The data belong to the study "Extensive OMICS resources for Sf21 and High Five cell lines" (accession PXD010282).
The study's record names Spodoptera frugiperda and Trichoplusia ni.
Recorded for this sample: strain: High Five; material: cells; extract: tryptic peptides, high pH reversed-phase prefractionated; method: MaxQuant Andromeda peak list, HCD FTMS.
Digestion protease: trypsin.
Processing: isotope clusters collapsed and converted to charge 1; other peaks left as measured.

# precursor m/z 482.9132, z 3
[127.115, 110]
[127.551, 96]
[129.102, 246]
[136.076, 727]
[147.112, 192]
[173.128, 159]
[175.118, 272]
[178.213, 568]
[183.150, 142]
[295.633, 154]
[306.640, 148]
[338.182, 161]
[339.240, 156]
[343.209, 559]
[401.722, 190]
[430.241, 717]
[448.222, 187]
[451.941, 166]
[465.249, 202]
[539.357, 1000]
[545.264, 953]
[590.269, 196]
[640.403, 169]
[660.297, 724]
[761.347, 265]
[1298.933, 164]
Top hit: KPLTVM[Oxidation]TDDSPAR
Confidence in the match: 99%
Chemical formula: C60H103N17O22S
Monoisotopic mass: 1445.7184 Da
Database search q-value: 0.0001
Ion assignments:
ion	m/z
y1	175.118
b3	339.240
y3	343.209
y4	430.241
b5	539.357
y5	545.264
y6	660.297
y7	761.347